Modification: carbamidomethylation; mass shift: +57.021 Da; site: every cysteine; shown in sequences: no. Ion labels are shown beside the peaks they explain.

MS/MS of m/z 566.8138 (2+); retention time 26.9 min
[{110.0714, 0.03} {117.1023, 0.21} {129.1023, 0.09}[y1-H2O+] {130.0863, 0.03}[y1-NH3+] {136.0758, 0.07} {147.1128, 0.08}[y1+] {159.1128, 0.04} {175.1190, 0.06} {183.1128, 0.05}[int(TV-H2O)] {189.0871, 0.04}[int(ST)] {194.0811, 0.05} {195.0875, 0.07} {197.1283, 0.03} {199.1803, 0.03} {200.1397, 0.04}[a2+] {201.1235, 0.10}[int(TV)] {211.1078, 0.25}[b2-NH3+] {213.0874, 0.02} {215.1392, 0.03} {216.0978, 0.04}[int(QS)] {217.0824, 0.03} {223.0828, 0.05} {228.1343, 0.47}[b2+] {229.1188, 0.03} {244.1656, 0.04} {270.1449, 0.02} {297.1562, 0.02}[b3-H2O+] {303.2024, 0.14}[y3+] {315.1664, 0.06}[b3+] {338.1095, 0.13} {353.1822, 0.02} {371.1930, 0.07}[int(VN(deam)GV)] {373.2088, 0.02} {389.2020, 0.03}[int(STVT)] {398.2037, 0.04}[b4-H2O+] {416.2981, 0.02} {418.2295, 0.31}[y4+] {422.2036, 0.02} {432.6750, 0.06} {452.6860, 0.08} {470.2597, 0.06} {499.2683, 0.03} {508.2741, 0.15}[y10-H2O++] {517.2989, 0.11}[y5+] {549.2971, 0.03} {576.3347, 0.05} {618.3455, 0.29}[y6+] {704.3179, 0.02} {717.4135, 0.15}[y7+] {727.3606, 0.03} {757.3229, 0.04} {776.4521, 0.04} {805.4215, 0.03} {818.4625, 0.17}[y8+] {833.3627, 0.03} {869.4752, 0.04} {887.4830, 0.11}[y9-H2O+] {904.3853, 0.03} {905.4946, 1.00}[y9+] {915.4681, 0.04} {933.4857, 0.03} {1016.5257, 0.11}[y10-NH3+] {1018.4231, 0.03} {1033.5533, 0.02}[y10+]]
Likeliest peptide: VQSTVTVN(deam)GVK 99%
Mods: deamidation on N8
Monoisotopic mass: 1131.6136 Da
Precursor error: -0.4 ppm
Bonds covered: 9 of 10
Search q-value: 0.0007
Stretches of unproven order: G9-V10

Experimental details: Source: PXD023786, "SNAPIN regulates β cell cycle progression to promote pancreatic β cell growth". Sample from Mus musculus. Digestion was done with trypsin. The mass spectrometer used was Orbitrap Fusion Lumos, with HCD as the fragmentation method.